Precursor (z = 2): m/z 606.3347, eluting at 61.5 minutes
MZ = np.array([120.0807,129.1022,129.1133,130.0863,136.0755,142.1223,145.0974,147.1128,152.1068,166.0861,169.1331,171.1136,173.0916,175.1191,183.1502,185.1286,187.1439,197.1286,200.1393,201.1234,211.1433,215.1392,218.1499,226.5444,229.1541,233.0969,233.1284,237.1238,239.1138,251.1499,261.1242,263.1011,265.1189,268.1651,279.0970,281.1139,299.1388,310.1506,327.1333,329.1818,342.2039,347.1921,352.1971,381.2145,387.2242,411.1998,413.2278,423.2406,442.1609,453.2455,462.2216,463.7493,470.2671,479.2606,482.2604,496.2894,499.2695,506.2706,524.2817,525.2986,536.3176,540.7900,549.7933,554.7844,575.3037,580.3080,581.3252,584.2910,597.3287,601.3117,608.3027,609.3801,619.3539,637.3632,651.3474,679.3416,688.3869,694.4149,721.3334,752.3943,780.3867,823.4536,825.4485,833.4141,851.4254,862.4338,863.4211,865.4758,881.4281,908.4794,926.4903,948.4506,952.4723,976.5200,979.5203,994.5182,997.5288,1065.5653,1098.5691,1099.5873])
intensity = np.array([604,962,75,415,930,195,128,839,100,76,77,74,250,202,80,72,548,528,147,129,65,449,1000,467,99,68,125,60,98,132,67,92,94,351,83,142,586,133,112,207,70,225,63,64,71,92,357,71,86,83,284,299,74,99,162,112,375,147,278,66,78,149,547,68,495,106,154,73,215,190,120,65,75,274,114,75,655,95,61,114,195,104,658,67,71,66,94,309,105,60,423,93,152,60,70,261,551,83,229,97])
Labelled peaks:
y(1)-H2O+: 129.1022
y(1)-NH3+: 130.0863
int(TA-CO): 145.0974
y(1)+: 147.1128
int(TA): 173.0916
a(2)+: 187.1439
b(2)-H2O+: 197.1286
y(2)-H2O+: 200.1393
y(2)-NH3+: 201.1234
b(2)+: 215.1392
y(2)+: 218.1499
int(TH): 239.1138
int(HL): 251.1499
b(3)-H2O+: 268.1651
int(ATH): 310.1506
y(3)-H2O+: 329.1818
int(LLD): 342.2039
y(3)+: 347.1921
int(THL): 352.1971
b(4)+: 387.2242
int(TATH): 411.1998
y(7)++: 413.2278
y(4)+: 462.2216
y(8)++: 463.7493
int(HLLD): 479.2606
a(5)+: 496.2894
y(9)++: 499.2695
b(5)-H2O+: 506.2706
b(5)+: 524.2817
y(10)-H2O++: 540.7900
y(10)++: 549.7933
y(5)+: 575.3037
parent-H2O++: 597.3287
b(6)-H2O+: 619.3539
b(6)+: 637.3632
y(6)+: 688.3869
y(7)+: 825.4485
b(8)+: 865.4758
y(8)-H2O+: 908.4794
y(8)+: 926.4903
b(9)-H2O+: 976.5200
y(9)-H2O+: 979.5203
b(9)+: 994.5182
y(9)+: 997.5288
b(10)+: 1065.5653
y(10)+: 1098.5691
Possible peptides:
- LTATHLLDEAK (prob. 99%)
Calculated monoisotopic mass: 1210.6558 Da
Mass error: -0.7 ppm
Bonds covered: 10 of 10
Measured neutral mass: 1210.655 Da
Order not fixed by the main ion series: none

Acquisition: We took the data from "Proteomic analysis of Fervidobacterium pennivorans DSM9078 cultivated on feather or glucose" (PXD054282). The analysed material came from Fervidobacterium pennivorans DSM 9078. Conditions of this sample: strain: DSM 9078; genome: CP003260. Protease: trypsin. Instrument: Orbitrap Exploris 480.